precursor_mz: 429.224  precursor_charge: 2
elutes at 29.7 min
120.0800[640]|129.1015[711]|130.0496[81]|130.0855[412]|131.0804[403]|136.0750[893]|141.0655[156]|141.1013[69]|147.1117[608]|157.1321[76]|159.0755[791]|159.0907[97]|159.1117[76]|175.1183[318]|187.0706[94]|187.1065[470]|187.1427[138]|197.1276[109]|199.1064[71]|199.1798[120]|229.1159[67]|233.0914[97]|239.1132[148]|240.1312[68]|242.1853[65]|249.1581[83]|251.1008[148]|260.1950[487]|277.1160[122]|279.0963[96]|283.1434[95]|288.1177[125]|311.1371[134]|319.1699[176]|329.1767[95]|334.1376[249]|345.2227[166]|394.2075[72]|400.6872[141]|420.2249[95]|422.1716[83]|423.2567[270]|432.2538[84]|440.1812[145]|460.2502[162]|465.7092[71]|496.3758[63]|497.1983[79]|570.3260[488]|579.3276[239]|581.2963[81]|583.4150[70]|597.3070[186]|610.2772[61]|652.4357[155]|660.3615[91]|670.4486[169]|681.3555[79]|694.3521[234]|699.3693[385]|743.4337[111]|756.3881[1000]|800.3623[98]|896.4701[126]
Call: TGEFYLK (0.99)
Intensity explained: 63% | Bond coverage: 6 of 6 | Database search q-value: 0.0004 | Source protein: Orotate phosphoribosyltransferase (R12E2.11, O61790) | Residues: 45-51 | Species: Caenorhabditis elegans | Precursor neutral mass: 856.433 Da
Labelled peaks: [(120.08, "F immonium"), (129.10, "y1-H2O"), (130.09, "y1-NH3"), (131.08, "a2"), (136.08, "Y immonium"), (141.07, "b2-H2O"), (147.11, "y1"), (159.08, "b2"), (187.07, "int GE"), (242.19, "y2-H2O"), (260.20, "y2"), (277.12, "int EF"), (283.14, "int FY-CO"), (288.12, "b3"), (311.14, "int FY"), (334.14, "int GEF"), (422.17, "int EFY-H2O"), (423.26, "y3"), (440.18, "int EFY"), (497.20, "int GEFY"), (570.33, "y4"), (681.36, "y5-H2O"), (699.37, "y5"), (756.39, "y6")]

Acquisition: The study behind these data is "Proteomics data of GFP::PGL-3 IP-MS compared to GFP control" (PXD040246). The sample comes from Caenorhabditis elegans. Conditions of this sample: material: embryos; treatment: heat stress (26 °C); extract: GFP-Trap immunoprecipitation. The digestion used trypsin. Fragment spectra were generated by HCD and measured on Orbitrap Exploris 480.